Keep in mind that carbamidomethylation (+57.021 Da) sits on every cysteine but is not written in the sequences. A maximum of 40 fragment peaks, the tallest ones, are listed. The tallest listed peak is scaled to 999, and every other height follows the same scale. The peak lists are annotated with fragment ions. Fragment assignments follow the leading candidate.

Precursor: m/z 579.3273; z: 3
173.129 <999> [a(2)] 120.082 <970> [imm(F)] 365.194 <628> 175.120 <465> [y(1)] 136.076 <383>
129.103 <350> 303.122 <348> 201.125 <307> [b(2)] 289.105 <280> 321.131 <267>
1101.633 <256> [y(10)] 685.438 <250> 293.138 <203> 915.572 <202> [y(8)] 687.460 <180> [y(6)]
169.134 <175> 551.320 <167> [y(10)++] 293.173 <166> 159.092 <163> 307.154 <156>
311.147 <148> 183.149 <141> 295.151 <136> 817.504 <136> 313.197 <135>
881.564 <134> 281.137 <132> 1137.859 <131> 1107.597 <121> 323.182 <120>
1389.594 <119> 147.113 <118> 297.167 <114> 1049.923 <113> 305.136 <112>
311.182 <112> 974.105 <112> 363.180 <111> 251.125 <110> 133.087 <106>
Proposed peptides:
#1 SLFSSIGEVESAKLIR (prob. 90%)
Molecular formula: C77H130N20O25; Mass error: +4.9 ppm; Matched intensity: 38%; Bonds covered: 5 of 15; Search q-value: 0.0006; Precursor neutral mass: 1734.960 Da; Residues whose order the peaks leave open: S1-L2, F3-I6, G7-E8, V9-E10, S11-I15

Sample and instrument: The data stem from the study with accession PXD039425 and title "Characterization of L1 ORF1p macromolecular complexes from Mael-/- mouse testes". The sample is from Mus musculus. Sample details: strain: C57BL/6; material: testis extract; genotype: Mael knockout; time: 3 months of age; treatment: anti-ORF1p immunoprecipitation; rnase treatment: none. enzyme=trypsin. Precursors were fragmented using HCD; instrument: Q Exactive.